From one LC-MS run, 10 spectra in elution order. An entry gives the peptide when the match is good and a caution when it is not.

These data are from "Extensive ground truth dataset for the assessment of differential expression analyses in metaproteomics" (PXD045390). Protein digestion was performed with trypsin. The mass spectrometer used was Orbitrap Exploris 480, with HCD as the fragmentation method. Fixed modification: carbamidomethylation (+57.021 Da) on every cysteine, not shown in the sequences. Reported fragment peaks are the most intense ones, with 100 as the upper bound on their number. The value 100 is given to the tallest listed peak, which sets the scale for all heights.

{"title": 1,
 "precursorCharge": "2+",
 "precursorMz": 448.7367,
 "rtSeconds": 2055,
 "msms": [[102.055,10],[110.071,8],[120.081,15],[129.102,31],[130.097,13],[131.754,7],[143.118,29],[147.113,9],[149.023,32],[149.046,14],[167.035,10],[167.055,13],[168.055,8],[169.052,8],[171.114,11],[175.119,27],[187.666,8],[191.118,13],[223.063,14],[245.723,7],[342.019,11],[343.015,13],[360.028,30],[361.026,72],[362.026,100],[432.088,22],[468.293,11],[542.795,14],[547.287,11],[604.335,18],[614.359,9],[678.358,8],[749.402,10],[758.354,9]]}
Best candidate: no peptide assigned
Precursor neutral mass: 895.459 Da

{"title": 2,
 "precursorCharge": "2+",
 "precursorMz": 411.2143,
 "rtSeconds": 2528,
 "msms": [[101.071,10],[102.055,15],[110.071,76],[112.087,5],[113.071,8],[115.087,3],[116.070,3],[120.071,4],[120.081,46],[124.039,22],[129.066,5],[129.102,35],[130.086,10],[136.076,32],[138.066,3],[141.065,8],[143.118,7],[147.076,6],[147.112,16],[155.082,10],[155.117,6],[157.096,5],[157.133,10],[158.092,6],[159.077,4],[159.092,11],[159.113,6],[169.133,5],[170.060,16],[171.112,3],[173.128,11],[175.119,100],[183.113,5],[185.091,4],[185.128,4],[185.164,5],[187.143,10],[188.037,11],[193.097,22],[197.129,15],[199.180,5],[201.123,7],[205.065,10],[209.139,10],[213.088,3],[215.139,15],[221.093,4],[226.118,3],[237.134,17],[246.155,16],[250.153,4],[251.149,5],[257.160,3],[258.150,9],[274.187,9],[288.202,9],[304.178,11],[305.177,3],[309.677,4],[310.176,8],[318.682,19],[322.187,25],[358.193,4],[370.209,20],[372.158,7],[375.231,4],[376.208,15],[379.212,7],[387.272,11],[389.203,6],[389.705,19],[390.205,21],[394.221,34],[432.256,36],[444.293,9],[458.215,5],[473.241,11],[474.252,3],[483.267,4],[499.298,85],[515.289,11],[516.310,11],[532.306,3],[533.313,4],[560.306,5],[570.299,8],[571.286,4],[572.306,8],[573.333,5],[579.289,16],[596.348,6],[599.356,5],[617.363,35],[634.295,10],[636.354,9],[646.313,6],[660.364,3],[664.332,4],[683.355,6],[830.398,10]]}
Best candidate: GM(+15.99)TEVLR (0.80)
Precursor neutral mass: 820.414 Da
Peak annotations:
m/z 102.055: imm E
m/z 112.087: imm R-NH3
m/z 141.065: b2-CH4SO
m/z 158.092: y1-NH3
m/z 175.119: y1
m/z 205.065: b2
m/z 288.202: y2
m/z 379.212: prec-CH4SO(2+)
m/z 387.272: y3
m/z 516.310: y4
m/z 599.356: y5-H2O
m/z 617.363: y5

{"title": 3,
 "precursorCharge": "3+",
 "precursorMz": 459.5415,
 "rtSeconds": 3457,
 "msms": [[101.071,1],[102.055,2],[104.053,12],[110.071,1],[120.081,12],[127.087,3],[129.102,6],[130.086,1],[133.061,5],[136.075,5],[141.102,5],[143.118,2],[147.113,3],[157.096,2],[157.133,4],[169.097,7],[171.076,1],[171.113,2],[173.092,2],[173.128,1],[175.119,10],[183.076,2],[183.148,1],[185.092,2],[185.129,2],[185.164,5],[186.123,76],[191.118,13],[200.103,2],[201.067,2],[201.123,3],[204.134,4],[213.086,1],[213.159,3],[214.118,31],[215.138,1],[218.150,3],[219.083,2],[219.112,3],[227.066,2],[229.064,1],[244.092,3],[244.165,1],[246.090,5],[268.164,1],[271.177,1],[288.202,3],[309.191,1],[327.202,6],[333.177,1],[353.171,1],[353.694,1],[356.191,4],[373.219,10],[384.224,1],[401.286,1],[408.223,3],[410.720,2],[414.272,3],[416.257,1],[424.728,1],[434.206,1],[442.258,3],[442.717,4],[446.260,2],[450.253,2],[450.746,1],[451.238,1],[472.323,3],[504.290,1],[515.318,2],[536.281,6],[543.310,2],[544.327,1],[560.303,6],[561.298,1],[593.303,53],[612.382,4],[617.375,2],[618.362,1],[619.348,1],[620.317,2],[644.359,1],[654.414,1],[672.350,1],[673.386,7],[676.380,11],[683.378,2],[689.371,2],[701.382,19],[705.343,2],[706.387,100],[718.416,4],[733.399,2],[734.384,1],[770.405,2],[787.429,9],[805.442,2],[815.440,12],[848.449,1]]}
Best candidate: no peptide assigned
Precursor neutral mass: 1375.603 Da

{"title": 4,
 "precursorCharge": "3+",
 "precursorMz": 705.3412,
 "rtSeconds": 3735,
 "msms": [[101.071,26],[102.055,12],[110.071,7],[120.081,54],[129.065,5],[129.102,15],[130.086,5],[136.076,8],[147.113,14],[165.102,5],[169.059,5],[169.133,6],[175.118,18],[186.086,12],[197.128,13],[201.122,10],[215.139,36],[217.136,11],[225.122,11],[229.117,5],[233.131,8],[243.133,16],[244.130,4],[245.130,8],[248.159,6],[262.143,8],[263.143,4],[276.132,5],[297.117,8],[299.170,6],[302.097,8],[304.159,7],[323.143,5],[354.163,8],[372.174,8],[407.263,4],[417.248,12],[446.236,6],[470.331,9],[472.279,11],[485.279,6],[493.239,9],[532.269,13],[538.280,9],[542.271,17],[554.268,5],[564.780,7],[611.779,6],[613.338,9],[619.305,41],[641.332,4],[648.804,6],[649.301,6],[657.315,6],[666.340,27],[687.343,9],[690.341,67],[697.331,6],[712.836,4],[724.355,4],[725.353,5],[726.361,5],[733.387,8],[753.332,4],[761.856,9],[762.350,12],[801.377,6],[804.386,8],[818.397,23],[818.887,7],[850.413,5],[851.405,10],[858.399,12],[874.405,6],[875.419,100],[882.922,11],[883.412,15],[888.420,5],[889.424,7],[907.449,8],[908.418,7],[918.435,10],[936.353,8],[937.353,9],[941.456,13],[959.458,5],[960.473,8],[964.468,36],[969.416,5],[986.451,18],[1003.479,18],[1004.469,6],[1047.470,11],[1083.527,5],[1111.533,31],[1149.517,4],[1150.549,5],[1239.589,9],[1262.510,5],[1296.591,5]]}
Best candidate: unassigned
Precursor neutral mass: 2113.002 Da

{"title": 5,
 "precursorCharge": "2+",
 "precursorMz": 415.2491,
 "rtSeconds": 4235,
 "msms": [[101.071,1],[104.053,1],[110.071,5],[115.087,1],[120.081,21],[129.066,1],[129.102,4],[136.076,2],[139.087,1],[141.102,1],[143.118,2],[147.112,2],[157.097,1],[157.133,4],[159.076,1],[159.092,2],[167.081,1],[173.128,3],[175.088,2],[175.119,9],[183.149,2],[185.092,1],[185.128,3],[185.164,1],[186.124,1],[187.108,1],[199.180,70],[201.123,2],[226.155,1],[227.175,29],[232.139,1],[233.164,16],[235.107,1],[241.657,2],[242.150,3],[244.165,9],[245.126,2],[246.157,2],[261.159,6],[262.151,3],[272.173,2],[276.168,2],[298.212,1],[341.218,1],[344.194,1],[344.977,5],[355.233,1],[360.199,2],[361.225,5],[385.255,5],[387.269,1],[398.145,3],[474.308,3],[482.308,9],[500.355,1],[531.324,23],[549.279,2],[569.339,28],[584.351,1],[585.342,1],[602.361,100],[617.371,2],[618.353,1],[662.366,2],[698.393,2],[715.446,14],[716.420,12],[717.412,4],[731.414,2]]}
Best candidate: LFSPPIR (0.80)
Precursor neutral mass: 828.484 Da
Peak annotations:
m/z 120.081: imm F
m/z 175.119: y1
m/z 233.164: a2
m/z 241.657: y4(2+)
m/z 261.159: b2
m/z 276.168: y5-H2O(2+)
m/z 385.255: y3
m/z 482.308: y4
m/z 569.339: y5
m/z 698.393: y6-H2O

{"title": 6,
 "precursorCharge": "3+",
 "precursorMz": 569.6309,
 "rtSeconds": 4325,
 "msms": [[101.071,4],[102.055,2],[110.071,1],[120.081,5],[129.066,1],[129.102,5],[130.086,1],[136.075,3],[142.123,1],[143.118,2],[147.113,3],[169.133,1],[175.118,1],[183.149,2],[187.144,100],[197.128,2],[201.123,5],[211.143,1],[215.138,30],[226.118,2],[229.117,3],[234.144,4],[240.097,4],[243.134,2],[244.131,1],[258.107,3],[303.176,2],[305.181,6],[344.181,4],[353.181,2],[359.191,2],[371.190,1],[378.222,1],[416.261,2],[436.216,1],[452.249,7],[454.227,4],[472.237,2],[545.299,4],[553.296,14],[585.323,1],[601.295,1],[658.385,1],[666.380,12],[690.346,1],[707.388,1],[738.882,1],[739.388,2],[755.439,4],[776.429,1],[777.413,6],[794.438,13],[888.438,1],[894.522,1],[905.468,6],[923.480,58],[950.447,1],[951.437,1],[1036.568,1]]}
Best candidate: no peptide assigned
Precursor neutral mass: 1705.871 Da
Several fragments fit a peptide of similar m/z: TIEQLTFASK/2 at m/z 569.31, with y1 147.113, b2 215.138, y2 234.144, y3 305.181, b3 344.181, y4 452.249, b4 472.237, y5 553.296, b5 585.323, y6 666.380, y7 794.438, y8 923.480, y9 1036.568

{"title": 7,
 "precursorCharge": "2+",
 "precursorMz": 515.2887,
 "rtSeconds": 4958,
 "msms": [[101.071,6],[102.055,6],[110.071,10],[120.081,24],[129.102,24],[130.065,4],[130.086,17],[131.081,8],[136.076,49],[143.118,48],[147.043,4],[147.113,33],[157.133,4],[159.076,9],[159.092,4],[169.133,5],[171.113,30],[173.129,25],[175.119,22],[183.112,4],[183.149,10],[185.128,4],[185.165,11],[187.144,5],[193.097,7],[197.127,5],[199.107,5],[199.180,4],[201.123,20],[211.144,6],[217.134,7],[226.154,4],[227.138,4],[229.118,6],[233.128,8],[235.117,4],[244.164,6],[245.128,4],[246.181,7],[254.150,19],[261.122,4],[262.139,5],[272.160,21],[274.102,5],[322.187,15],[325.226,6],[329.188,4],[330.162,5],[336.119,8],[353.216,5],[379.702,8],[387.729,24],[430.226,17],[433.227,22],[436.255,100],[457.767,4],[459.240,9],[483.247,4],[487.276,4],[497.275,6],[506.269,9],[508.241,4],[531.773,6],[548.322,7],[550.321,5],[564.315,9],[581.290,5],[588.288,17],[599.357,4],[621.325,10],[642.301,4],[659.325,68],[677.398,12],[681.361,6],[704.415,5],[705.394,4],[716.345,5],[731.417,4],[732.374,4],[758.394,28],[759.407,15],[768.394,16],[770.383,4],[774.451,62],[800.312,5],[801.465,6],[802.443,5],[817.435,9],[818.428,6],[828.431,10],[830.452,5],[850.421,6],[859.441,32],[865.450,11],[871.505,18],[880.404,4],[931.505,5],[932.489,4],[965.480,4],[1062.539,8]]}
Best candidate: ASPPLIEFR (0.90)
Elemental formula: C48H76N12O13 | Backbone bonds with an ion: 6 of 8 | Precursor neutral mass: 1028.563 Da
Peak annotations:
m/z 102.055: imm E
m/z 120.081: imm F
m/z 131.081: a2
m/z 159.076: b2
m/z 175.119: y1
m/z 322.187: y2
m/z 387.729: y6(2+)
m/z 436.255: y7(2+)
m/z 550.321: internal PPLIE
m/z 564.315: y4
m/z 677.398: y5
m/z 774.451: y6
m/z 871.505: y7

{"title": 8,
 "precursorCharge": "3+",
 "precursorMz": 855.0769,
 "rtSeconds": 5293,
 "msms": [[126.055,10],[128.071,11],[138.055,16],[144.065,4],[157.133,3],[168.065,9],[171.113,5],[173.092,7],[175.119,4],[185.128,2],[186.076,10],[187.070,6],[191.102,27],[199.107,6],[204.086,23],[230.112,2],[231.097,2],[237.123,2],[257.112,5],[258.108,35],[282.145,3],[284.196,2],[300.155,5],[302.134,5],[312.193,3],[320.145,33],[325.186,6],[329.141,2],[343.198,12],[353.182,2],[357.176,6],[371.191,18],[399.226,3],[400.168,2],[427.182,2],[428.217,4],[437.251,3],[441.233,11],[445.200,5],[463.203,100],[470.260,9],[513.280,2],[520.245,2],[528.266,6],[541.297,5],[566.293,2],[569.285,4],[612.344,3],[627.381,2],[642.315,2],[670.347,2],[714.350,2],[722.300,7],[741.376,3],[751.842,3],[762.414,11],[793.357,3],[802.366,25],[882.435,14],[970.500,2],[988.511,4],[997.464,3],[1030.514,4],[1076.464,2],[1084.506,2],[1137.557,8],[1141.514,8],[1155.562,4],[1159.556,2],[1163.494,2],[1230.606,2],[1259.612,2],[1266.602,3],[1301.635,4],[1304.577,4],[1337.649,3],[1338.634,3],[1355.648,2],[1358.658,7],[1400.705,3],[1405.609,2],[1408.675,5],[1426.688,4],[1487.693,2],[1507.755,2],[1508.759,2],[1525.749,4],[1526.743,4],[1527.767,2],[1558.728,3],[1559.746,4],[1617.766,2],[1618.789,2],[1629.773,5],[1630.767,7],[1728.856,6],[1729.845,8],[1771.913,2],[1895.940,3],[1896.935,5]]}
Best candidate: none found
Precursor neutral mass: 2562.209 Da

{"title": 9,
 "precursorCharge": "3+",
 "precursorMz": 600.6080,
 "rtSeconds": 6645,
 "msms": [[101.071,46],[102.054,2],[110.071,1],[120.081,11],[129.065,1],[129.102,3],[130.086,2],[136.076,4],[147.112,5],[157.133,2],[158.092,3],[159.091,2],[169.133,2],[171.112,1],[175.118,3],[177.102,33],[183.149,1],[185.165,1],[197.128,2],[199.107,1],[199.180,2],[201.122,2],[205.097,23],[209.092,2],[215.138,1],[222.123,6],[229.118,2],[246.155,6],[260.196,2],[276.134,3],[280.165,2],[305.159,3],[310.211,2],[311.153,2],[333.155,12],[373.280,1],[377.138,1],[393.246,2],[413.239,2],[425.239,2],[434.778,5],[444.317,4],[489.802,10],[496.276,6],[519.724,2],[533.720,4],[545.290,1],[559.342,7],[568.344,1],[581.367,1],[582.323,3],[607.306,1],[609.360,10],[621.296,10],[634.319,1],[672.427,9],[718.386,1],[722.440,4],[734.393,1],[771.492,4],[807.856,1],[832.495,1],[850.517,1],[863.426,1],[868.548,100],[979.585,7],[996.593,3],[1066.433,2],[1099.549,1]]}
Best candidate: FEDWM(+15.99)MPILDDMLK (0.35); FEDWMM(+15.99)PILDDMLK (0.30)
Precursor neutral mass: 1798.802 Da
Peak annotations, taking the likeliest candidate:
m/z 102.054: imm E
m/z 120.081: imm F
m/z 129.102: y1-H2O
m/z 130.086: y1-NH3
m/z 147.112: y1
m/z 159.091: imm W
m/z 260.196: y2
m/z 1066.433: b8
Likely interfering peptide: GFQPVLDAIIK/2 at m/z 600.85, with b2 205.097, b3 333.155, y3 373.280, y4 444.317, y5 559.342, y6 672.427, y7 771.492, y8 868.548

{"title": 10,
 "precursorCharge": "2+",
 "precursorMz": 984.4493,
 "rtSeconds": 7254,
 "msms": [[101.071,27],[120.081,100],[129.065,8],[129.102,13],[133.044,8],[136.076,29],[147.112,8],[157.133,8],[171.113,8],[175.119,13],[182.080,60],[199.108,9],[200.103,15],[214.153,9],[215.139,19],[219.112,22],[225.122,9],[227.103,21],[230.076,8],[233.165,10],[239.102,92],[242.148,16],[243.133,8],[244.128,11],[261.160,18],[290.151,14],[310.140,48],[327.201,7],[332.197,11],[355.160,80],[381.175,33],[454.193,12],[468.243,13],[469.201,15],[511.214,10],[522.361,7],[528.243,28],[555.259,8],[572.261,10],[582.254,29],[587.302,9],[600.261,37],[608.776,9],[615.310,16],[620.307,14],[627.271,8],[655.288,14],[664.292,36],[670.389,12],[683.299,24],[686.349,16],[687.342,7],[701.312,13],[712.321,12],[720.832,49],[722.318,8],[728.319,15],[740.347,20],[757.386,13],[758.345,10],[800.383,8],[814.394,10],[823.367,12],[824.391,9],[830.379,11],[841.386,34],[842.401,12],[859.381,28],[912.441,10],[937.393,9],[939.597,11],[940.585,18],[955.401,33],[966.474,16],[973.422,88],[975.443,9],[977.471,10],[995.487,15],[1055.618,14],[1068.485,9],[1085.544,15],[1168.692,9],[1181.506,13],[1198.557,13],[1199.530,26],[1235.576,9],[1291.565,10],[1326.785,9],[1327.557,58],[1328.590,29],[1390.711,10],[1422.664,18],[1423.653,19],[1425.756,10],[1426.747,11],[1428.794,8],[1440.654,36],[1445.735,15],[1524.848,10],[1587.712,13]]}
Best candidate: no peptide assigned
Precursor neutral mass: 1966.884 Da